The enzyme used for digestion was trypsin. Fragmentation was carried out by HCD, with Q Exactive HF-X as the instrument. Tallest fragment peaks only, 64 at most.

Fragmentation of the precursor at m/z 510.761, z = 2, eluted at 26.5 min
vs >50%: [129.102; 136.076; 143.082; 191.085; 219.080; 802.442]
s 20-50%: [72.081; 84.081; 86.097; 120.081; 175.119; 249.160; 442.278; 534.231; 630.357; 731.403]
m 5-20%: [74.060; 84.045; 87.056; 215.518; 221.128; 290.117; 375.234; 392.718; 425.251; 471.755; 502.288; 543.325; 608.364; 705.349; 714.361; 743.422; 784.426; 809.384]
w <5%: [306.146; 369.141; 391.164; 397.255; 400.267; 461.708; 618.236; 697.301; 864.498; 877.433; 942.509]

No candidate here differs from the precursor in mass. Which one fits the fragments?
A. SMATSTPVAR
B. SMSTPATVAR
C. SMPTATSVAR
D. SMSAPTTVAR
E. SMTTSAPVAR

Choice A (SMATSTPVAR).

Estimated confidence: 0.99
Fragment assignments:
191.085,a2
219.080,b2
802.442,y8
731.403,y7
630.357,y6
175.119,y1
442.278,y4
72.081,Imm-V
290.117,b3
543.325,y5
784.426,y8-H2O
392.718,y8-H2O^2
425.251,y4-NH3
74.060,Imm-T
391.164,b4